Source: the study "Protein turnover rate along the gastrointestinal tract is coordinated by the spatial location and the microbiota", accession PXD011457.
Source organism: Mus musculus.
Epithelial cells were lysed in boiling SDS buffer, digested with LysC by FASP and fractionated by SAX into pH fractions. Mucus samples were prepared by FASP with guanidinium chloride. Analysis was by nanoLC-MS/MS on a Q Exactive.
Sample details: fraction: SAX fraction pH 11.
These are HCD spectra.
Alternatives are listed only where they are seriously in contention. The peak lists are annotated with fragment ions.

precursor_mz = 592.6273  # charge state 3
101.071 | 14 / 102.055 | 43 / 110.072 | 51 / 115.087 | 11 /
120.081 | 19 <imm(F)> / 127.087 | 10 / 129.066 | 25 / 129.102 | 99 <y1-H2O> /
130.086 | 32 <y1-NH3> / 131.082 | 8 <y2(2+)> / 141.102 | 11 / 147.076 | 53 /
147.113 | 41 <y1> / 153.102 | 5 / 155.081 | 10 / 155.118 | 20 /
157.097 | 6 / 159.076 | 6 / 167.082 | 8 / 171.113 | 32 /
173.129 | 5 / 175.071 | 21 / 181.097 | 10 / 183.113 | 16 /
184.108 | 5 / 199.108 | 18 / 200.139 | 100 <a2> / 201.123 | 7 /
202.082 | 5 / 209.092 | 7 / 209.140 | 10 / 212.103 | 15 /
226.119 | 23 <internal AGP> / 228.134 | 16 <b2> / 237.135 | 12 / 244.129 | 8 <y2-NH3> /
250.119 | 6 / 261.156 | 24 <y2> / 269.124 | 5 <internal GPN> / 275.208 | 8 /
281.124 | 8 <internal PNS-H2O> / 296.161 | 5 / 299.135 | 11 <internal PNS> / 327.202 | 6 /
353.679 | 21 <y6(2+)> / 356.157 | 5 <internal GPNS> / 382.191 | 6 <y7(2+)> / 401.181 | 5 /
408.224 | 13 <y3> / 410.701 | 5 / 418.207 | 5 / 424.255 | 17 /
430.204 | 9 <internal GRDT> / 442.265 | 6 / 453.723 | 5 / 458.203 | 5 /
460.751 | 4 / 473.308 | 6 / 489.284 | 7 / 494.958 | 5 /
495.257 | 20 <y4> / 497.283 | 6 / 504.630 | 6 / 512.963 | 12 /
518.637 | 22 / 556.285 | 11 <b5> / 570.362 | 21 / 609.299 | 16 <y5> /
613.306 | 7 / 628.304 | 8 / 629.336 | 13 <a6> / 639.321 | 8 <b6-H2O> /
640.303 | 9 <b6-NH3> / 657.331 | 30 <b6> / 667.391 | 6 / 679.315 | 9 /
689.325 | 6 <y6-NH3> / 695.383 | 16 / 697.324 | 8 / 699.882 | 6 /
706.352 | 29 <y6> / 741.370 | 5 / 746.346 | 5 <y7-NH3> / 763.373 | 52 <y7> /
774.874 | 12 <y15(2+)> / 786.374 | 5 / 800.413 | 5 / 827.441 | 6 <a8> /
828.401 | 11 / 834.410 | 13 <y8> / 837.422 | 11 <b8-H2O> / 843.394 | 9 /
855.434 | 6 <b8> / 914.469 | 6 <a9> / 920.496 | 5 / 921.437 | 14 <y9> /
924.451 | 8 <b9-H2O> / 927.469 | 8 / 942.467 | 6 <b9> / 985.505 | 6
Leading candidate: NIGRDTPTSAGPNSFNK
Reliability: confident, 99%
Molecular formula: C74H118N24O27
Theoretical neutral mass: 1774.8598 Da
Matched intensity: 51%
Cleavages seen: 12 of 16
Protein: PEST proteolytic signal-containing nuclear protein (Pcnp, Q6P8I4)
Position in protein: 134-150
Protein's organism: Mus musculus